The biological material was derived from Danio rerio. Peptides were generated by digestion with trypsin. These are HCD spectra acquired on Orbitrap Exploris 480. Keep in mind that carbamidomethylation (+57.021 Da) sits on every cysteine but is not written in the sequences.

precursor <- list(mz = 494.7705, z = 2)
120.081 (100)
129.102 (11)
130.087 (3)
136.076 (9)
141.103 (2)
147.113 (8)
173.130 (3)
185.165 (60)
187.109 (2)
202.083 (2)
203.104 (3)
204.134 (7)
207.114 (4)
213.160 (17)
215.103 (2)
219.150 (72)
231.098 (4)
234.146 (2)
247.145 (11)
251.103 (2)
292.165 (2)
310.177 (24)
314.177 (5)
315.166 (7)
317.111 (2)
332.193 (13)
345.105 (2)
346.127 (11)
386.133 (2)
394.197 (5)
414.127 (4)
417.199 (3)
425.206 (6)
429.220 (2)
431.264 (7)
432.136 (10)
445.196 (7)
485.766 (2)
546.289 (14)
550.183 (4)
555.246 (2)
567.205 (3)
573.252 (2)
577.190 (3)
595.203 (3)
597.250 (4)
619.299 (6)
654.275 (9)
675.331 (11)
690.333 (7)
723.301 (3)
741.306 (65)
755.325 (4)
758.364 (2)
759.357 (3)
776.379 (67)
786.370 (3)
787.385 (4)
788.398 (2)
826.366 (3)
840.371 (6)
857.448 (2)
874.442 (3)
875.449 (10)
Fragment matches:
- y1, 147.113
- y2, 204.134
- y3, 332.193
- y4, 431.264
- y5, 546.289
- y6, 675.331
- y7, 776.379
- y8, 875.449
- b2, 213.160
- y1-H2O, 129.102
- y1-NH3, 130.087
- y2-NH3, 187.109
- y3-NH3, 315.166
- y7-H2O, 758.364
- y7-NH3, 759.357
- y8-H2O^2, 429.220
- a2, 185.165
- prec-H2O^2, 485.766
- internal TED, 346.127
- internal VTED, 445.196
Assignment: LVTEDVQGK
ID confidence: 99%
PTMs: none
Formula: C42H73N11O16
Calculated monoisotopic mass: 987.5237 Da
Bond coverage: 8 of 8
Taxon: Danio rerio
Observed mass: 987.526 Da